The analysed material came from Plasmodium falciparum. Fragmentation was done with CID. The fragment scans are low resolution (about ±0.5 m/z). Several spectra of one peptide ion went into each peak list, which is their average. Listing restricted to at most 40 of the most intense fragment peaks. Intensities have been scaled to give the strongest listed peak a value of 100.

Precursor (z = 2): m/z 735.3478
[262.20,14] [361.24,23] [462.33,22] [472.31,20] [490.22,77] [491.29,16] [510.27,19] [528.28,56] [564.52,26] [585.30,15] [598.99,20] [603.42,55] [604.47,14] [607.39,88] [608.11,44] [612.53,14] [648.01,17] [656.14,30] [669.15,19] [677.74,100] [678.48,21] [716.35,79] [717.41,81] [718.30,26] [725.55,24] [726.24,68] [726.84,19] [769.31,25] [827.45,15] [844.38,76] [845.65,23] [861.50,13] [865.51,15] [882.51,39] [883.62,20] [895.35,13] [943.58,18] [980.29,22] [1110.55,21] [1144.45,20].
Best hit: SAS[Phospho]NSVQIIEVDK (confidence 0.65); or SASNS[Phospho]VQIIEVDK (confidence 0.20); or S[Phospho]ASNSVQIIEVDK (confidence 0.15)
Too few site-determining ions to place the modification firmly.
Peaks accounted for, taking the likeliest candidate: 262.20 -> y(2), 361.24 -> y(3), 472.31 -> y(8)²⁺ or y(4)-H2O, 490.22 -> y(4), 491.29 -> y(4) M+1, 528.28 -> b(6)-H3PO4, 585.30 -> y(5)-H2O, 603.42 -> y(5), 604.47 -> y(5) M+1, 607.39 -> y(11)-H3PO4²⁺, 608.11 -> b(6)-H2O, 656.14 -> b(7)-H3PO4 or y(11)²⁺, 716.35 -> y(6), 726.24 -> parent-H2O²⁺, 769.31 -> b(8)-H3PO4, 827.45 -> y(7)-NH3, 844.38 -> y(7), 882.51 -> b(9)-H3PO4, 883.62 -> b(9)-H3PO4 M+1, 943.58 -> y(8), 980.29 -> b(9), 1110.55 -> b(11)-H3PO4, 1144.45 -> y(10)